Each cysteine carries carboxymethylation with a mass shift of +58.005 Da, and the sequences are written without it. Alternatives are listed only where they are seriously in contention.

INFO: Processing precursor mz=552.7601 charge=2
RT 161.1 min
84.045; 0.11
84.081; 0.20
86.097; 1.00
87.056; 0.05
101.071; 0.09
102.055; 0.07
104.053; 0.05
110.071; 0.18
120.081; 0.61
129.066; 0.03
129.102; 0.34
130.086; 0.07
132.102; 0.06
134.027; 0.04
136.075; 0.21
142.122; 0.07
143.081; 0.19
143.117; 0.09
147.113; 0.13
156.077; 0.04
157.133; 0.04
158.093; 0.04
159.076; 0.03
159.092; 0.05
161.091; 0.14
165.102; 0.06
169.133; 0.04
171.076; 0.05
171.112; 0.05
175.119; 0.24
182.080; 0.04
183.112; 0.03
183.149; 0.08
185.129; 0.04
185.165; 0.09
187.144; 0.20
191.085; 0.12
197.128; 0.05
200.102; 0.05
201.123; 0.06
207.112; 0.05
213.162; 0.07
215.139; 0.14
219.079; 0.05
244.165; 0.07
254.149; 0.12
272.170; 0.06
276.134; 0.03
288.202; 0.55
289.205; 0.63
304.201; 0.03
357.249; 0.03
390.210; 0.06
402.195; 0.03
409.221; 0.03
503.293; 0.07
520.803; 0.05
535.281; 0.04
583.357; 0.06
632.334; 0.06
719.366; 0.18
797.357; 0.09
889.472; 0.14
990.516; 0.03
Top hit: LSHAVGCAFAA
Confidence: uncertain, 40%
Interpreted peaks:
- Imm-L/I, 86.097
- Imm-F, 120.081
- y2-18, 143.081
- Imm-H, 110.071
- y2, 161.091
- b8, 797.357
- b2, 201.123
- b4, 409.221
- b2-18, 183.112

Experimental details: Species listed for the study: Callithrix jacchus and Mus musculus. Protease used: trypsin. Run on Q Exactive HF-X, fragmented with HCD.